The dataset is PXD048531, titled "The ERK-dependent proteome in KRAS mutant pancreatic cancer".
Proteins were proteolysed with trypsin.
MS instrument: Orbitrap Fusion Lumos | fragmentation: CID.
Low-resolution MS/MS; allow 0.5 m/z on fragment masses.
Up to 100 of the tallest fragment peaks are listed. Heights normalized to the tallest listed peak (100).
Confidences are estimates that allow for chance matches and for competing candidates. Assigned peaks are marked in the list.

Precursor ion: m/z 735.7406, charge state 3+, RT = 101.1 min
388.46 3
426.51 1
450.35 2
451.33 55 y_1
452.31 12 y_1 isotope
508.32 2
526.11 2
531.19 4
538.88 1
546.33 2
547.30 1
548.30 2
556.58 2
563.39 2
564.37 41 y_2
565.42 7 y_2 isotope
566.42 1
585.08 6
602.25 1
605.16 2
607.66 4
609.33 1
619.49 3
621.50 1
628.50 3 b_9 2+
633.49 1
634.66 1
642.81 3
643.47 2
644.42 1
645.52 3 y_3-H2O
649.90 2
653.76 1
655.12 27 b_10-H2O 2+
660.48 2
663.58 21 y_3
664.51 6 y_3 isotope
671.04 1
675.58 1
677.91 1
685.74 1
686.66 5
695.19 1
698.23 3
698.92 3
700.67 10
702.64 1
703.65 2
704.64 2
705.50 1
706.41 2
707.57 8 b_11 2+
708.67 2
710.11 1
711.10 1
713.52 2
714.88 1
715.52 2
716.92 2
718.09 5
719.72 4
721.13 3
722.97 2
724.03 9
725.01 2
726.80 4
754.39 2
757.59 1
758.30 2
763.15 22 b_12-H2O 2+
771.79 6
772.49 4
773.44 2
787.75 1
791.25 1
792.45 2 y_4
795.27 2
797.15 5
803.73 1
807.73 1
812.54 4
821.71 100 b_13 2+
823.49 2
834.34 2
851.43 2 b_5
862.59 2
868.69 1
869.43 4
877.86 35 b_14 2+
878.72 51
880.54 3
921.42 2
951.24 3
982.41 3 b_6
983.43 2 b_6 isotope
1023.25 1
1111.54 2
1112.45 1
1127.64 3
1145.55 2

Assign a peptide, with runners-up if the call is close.
[TMTpro]-TVQAFMEGSASEVLK[TMTpro]
Probability correct: 99%
Competing matches: -

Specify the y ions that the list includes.
y1, y2, y3 and y4.